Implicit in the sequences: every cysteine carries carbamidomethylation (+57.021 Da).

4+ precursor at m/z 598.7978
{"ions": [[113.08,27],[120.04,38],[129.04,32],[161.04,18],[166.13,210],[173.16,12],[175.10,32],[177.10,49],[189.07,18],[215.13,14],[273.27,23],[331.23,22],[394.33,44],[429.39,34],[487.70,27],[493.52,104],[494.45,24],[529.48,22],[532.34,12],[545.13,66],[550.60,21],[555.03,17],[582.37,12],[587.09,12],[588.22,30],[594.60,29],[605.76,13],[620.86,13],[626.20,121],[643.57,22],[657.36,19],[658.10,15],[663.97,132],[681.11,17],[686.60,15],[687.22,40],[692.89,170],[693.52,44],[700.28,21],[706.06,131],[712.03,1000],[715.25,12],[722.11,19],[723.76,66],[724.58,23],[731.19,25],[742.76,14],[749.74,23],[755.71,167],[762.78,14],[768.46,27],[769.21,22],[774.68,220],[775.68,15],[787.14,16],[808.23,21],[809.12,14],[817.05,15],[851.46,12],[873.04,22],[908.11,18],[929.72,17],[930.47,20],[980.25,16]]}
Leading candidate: AGMGSLNEGDRLQFEIEVDRR
How sure: 99%
Runners-up: none found
Mods: none; Chemical formula: C99H162N32O35S; Calculated monoisotopic mass: 2391.1601 Da; Explained intensity: 67%; Cleavages seen: 11 of 20; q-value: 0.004; Neutral mass: 2391.162 Da; Order not fixed by the main ion series: N7-D10, R11-E15, I16-E17, V18-D19
Fragment ions: 120.04 Imm-F | 129.04 b2+ | 166.13 y2++ | 175.10 y1+ | 273.27 y4++ | 331.23 y2+ | 394.33 y6++ | 626.20 y15+++ | 663.97 y16+++ | 692.89 y17+++ | 706.06 y18-H2O+++ or y18-NH3+++ | 712.03 y18+++ | 731.19 y11++ | 755.71 y19+++ | 774.68 y20+++

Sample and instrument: Species in the dataset: Rhizobium sp. Leaf68 and Sphingomonas sp. Leaf257. Protease used: trypsin. Instrument and fragmentation method: Orbitrap Fusion, HCD. Fragments were measured at unit resolution, so match them within 0.5 m/z.